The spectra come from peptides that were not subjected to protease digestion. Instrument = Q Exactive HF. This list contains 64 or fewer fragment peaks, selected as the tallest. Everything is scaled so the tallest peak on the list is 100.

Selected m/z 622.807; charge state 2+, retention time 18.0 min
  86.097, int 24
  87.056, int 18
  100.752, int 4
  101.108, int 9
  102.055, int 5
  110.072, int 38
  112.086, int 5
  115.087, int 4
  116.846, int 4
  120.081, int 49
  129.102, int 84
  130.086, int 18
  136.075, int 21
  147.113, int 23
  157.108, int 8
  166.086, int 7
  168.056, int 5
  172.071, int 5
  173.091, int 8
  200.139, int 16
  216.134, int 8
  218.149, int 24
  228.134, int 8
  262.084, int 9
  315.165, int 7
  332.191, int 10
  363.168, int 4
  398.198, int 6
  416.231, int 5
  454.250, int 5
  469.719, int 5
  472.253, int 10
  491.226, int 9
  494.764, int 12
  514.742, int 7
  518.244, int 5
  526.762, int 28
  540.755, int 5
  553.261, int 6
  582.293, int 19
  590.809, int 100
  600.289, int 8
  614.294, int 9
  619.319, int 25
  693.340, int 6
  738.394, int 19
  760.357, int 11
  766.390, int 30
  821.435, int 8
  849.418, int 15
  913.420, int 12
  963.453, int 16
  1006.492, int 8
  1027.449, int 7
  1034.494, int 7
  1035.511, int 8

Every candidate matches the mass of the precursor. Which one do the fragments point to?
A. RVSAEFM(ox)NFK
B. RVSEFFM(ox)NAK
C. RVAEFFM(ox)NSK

B
Count of matched b and y ions: 1 for A, 8 for B and 1 for C.

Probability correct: 99%
Peak assignments: prec-CH4SO++ 590.809 | y1-H2O+ 129.102 | Imm-F 120.081 | b6+ 766.390 | b5+ 619.319 | y2+ 218.149 | y1+ 147.113 | a6+ 738.394 | Imm-N 87.056 | y1-NH3+ 130.086 | y2-H2O+ 200.139 | b8-CH4SO+ 963.453 | b7-CH4SO+ 849.418 | b7+ 913.420 | y3+ 332.191 | b4+ 472.253 | prec-NH3++ 614.294 | Imm-K 101.108 | b9-CH4SO+ M+1 1035.511 | y3-NH3+ 315.165 | b9-CH4SO+ 1034.494 | b8+ 1027.449 | Imm-R-NH3 112.086 | b4-H2O+ 454.250 | Imm-E 102.055 | b9-H2O++ 540.755